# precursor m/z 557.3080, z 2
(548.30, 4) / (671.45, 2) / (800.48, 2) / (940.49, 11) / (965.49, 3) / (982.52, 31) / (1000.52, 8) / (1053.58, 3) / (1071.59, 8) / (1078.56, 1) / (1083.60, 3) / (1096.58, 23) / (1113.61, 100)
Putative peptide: SPEERRARL
Reliability: 0.90
Error: -3.2 ppm | Matched intensity: 71% | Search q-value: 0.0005 | Protein match: Large ribosomal subunit protein mL55 (MRPL55, Q7Z7F7) | Measured neutral mass: 1112.601 Da
Fragment ions: 548.30 precursor-H2O++; 671.45 y5; 800.48 y6; 965.49 b8-NH3; 982.52 b8; 1113.61 precursor

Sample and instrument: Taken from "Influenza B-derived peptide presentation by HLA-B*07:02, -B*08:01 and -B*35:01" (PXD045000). The sample was sourced from Homo sapiens. Recorded for this sample: strain: C1R.B*07:02; material: B-lymphoblastoid cells; genotype: transfected with HLA-B*07:02; treatment: uninfected; extract: HLA class I peptides immunopurified with W6/32 antibody; fraction: pool 7. The workflow contained no protease digestion step. Spectra from Q Exactive.